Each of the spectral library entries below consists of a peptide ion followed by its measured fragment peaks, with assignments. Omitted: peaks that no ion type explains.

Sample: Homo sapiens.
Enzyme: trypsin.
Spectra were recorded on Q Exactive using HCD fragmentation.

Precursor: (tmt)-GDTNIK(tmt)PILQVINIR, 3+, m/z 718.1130
101.071|5 [imm. Q],
175.119|23 [y1],
230.171|100 [intact tag],
402.216|16 [b2],
452.288|6 [int PILQ],
544.330|44 [b6^2],
614.404|7 [y5],
617.310|19 [b4],
649.401|9 [b8^2],
705.942|11 [b9^2],
711.977|5 [y10^2],
730.396|11 [b5],
742.462|9 [y6],
769.971|17 [b10^2],
819.504|8 [b11^2],
855.541|9 [y7],
876.059|7 [b12^2],
1065.680|44 [y9],
1279.784|11 [b8-18]
ID confidence: 99%

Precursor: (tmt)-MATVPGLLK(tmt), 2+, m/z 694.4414
230.171|100 [intact tag],
268.166|6 [int PGL],
333.217|7 [a1],
361.211|17 [b1],
376.276|58 [y1],
432.249|16 [b2],
489.363|11 [y2],
505.301|6 [a3],
515.284|7 [b3-18],
533.297|41 [b3],
604.369|10 [a4],
614.352|8 [b4-18],
632.364|24 [b4],
756.520|61 [y5]
ID confidence: 99%

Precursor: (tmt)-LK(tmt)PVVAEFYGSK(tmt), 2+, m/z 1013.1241
120.082|2 [imm. F],
136.076|4 [imm. Y],
230.171|100 [intact tag],
315.260|8 [a1],
343.255|16 [b1],
376.276|20 [y1],
463.310|12 [y2],
520.329|18 [y3],
598.399|4 [b7^2],
672.520|17 [a2],
683.393|11 [y4],
700.513|46 [b2],
830.463|13 [y5],
842.002|9 [y11^2],
868.643|7 [a4],
896.635|10 [b4],
959.505|7 [y6],
967.706|3 [a5],
995.703|11 [b5],
1004.115|4 [p-18^2],
1030.542|13 [y7],
1066.745|6 [b6],
1129.618|5 [y8],
1195.782|10 [b7],
1325.733|31 [y10],
1505.902|2 [b9],
1506.900|2 [b9 iso1],
1562.926|2 [b10]
ID confidence: 99%

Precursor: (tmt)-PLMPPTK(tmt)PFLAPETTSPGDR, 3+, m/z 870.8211
112.087|4 [imm. R-17],
120.081|13 [imm. F],
155.081|5 [int PG],
175.119|28 [y1],
230.171|100 [intact tag],
412.313|14 [a2],
427.196|7 [y4-17],
440.308|40 [b2],
444.223|7 [y4],
531.253|3 [y5],
543.357|12 [a3],
571.349|50 [b3],
612.386|9 [b7^2],
653.422|9 [int PPTK(tmt)],
733.342|7 [y7],
734.453|9 [b9^2],
790.992|8 [b10^2],
826.508|9 [b11^2],
897.536|4 [int PPTK(tmt)PF],
959.444|24 [y9],
972.020|5 [y16^2],
972.527|7 [y16^2 iso1],
1020.557|30 [y17^2],
1030.487|12 [y10],
1086.057|4 [y18^2],
1143.565|6 [y11],
1387.691|25 [y13]
ID confidence: 99%

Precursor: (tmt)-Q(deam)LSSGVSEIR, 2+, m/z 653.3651
102.056|9 [imm. E],
112.087|6 [imm. R-17],
158.093|11 [y1-17],
175.119|39 [y1],
230.171|100 [intact tag],
271.177|7 [y2-17],
288.204|39 [y2],
331.219|20 [a1],
359.213|35 [b1],
444.303|6 [a2],
472.297|12 [b2],
559.331|7 [b3],
646.361|7 [b4],
703.383|26 [b5],
747.398|5 [y7],
802.450|14 [b6],
834.431|8 [y8],
871.470|7 [b7-18],
889.479|9 [b7],
929.509|6 [y9-18],
947.522|15 [y9],
990.530|5 [a8],
1000.516|5 [b8-18],
1018.526|14 [b8],
1131.600|9 [b9]
ID confidence: 99%